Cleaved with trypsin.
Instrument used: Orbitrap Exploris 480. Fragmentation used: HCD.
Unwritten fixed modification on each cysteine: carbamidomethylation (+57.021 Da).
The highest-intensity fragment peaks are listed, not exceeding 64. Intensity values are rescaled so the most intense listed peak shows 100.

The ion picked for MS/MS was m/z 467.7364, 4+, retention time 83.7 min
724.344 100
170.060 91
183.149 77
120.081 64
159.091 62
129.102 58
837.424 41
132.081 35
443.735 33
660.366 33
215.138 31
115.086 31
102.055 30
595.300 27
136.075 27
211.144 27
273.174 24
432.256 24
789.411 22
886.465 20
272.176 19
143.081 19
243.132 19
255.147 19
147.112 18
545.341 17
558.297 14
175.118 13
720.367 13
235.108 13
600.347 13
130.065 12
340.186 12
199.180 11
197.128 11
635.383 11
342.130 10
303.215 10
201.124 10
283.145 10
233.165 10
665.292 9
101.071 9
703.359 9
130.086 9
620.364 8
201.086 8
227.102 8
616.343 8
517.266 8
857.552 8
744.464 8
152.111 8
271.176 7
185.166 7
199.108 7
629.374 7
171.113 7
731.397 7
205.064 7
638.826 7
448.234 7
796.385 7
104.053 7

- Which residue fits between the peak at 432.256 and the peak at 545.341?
  A gap of 113.085 fits leucine or isoleucine (L/I), residue mass 113.084.

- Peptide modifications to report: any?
  None to report.

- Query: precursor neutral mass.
  The calculation (m/z − 1.00728) × 4 returns 1866.916 Da.

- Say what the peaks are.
  Imm-E (102.055), Imm-F (120.081), y1-H2O (129.102), y1-NH3 (130.086), Imm-Y (136.075), y1 (147.112), y2²⁺ (152.111), Imm-W (159.091), a2 (272.176), y4²⁺ (273.174), y2 (303.215), internal PED (342.130), y3 (432.256), y7²⁺ (443.735), y8²⁺ (517.266), y4 (545.341), y10²⁺ (638.826), y5 (660.366), b5 (720.367), y6 (789.411), y7 (886.465)

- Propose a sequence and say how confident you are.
  WLEYKDFPEDLERK
Confidence in the match: 99%
Other possibilities: -

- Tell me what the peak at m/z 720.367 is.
  That's b5 at m/z 720.367, in other words the first 5 residues (WLEYK), charge 1+.

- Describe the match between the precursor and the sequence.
  Theoretical m/z 467.7361; mass error +0.7 ppm.

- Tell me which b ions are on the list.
  b5.